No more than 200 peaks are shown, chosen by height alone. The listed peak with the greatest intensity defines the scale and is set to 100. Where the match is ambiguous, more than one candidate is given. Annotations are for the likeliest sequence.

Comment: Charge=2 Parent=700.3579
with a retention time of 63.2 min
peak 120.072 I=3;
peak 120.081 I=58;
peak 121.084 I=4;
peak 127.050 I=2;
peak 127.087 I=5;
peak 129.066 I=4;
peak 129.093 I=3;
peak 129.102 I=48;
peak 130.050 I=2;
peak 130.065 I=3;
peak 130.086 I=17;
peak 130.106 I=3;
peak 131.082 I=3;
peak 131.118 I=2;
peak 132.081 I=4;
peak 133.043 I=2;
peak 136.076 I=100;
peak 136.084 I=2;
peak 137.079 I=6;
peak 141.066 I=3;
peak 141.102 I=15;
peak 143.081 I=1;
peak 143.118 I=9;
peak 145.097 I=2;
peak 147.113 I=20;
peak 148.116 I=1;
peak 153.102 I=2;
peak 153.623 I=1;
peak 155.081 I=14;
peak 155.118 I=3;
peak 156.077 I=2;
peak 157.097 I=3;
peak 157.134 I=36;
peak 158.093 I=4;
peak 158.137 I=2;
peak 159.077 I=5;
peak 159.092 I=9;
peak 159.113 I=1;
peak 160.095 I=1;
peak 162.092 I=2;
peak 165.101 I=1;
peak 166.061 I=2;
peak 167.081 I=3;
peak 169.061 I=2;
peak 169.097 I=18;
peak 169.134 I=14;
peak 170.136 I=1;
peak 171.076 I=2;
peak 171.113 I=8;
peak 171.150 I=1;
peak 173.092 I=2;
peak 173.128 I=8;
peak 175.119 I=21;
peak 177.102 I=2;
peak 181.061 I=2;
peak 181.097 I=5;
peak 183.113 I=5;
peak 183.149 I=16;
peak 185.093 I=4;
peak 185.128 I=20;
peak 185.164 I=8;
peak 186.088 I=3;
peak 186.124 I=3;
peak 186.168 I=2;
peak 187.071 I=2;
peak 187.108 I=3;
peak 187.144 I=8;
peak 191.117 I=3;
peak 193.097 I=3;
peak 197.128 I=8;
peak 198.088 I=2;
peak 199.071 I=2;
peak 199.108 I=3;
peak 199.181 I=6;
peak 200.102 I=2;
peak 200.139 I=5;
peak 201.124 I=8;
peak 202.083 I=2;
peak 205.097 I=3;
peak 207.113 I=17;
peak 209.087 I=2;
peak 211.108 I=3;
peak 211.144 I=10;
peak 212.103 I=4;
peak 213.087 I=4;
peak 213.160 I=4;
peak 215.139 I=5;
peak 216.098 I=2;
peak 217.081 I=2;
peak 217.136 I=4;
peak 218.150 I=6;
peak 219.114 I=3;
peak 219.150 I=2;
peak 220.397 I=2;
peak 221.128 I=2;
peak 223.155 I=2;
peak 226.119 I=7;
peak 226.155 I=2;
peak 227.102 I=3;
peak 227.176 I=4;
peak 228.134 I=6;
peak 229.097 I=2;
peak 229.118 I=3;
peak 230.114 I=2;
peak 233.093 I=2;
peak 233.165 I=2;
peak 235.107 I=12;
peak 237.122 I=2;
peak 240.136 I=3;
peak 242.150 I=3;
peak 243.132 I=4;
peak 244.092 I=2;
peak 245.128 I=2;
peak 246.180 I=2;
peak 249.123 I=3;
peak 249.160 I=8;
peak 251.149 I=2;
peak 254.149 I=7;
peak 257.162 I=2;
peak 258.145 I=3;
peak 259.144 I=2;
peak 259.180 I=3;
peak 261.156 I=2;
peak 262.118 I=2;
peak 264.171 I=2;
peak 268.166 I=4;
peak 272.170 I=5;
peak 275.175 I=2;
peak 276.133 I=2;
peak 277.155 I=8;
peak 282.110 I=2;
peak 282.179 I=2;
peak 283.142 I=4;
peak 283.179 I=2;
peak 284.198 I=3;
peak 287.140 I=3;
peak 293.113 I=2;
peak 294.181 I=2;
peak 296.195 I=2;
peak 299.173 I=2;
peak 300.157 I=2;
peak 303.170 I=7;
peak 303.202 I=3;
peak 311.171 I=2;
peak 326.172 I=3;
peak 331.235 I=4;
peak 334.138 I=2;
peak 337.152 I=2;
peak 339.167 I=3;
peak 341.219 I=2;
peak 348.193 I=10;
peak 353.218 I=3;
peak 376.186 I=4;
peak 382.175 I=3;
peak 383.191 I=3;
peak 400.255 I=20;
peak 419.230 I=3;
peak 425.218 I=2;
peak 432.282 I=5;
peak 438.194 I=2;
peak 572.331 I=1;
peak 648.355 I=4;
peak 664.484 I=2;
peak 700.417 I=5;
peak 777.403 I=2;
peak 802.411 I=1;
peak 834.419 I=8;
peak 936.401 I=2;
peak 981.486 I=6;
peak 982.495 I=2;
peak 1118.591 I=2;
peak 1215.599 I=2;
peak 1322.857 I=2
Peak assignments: y1 +K 147.113 | y2 +A 218.150 | y3 +L 331.235 | y4 +T 432.282 | y6 +SE 648.355 | y7 +E 777.403 | y8 +G 834.419 | y9 +F 981.486 | y11 +YA 1215.599 | b2 +AI 185.128 | b3 +Y 348.193 | b4 +A 419.230 | y1-H2O 129.102 | y1-NH3 130.086 | y2-H2O 200.139 | y2-NH3 201.124 | a2 157.134 | internal-AFG 276.133 | internal-FGE 334.138 | internal-YAF 382.175 | immonium F 120.081 | immonium Y 136.076 | immonium F isotope 121.084 | immonium Y isotope 137.079 | y1 isotope 148.116 | a2 isotope 158.137 | y2 isotope 219.150 | y9 isotope 982.495
Suggested sequence: AIYAFGESETLAK (99%)
Mods: none; Formula: C64H98N14O21; Precursor mass error: -1.3 ppm; Intensity explained: 40%; Bonds covered: 10 of 12; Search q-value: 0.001; Protein: Porin (E4Q23_03640, A0ABX1TRQ4); Protein positions: 187-199; Precursor neutral mass: 1398.701 Da

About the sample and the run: Conditions of this sample: organism: wastewater treatment plant microbial community; extract: total protein, tryptic peptides. Cleaved with trypsin. Mass spectrometer: Q Exactive Plus. Fragmentation method: HCD.